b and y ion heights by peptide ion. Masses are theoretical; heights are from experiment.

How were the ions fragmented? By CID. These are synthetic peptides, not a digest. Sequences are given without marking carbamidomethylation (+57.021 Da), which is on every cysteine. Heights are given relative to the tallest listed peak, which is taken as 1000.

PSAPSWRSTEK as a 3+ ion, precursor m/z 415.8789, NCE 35
```text
1. 147.1128;30 = y1
2. 185.0921;50 = b2
3. 256.1292;30 = b3
4. 391.7008;20 = b7++
5. 403.7114;130 = y6++
6. 447.2274;10 = y7++
7. 485.7407;20 = b9++
8. 495.7538;480 = y8++
9. 531.2723;310 = y9++
10. 550.2620;150 = b10++
11. 574.7884;1000 = y10++
```

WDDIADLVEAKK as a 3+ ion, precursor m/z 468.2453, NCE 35
```text
1. 287.6816;45 = y5++
2. 302.1135;91 = b2
3. 344.2236;318 = y6++
4. 346.2449;45 = y3
5. 401.7371;45 = y7++
6. 437.2556;227 = y8++
7. 475.2875;227 = y4
8. 493.7977;182 = y9++
9. 551.3112;1000 = y10++
10. 574.3559;136 = y5
11. 608.8246;636 = y11++
12. 716.2886;45 = b6
```

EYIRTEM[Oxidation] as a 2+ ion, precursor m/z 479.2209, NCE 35
```text
1. 166.0532;913 = y1
2. 276.6259;130 = y4++
3. 293.1132;130 = b2
4. 295.0958;217 = y2
5. 333.1680;43 = y5++
6. 396.1435;391 = y3
7. 396.6980;87 = b6++
8. 406.1973;43 = b3
9. 414.6996;87 = y6++
10. 552.2446;1000 = y4
11. 665.3287;261 = y5
12. 792.3887;87 = b6
```